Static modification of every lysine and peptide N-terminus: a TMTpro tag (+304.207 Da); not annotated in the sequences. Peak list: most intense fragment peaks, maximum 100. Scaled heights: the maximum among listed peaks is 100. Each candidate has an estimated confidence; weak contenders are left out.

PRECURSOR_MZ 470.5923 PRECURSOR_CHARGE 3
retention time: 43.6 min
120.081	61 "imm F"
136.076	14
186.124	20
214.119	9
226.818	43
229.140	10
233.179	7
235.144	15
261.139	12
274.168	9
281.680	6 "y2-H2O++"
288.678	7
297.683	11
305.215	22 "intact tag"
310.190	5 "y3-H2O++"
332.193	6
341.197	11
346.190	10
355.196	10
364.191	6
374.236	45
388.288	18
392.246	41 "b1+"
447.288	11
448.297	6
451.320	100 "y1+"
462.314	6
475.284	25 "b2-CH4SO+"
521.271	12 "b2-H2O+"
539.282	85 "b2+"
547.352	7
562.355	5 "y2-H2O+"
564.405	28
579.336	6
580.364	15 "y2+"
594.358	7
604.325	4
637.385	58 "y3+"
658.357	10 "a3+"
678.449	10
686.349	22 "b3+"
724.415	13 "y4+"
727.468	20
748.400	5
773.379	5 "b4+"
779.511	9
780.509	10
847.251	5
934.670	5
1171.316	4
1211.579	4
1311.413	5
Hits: {"SM[+15.9949]FSGEK": "near certain"}
Modified residues: oxidation on M2 | Precursor error: +2.4 ppm | Explained intensity: 54% | Backbone bonds with an ion: 6 of 6 | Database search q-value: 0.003 | Neutral mass: 1408.755 Da | Stretches of unproven order: none

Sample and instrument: Digestion protease: trypsin. Spectra were acquired on Orbitrap Fusion Lumos.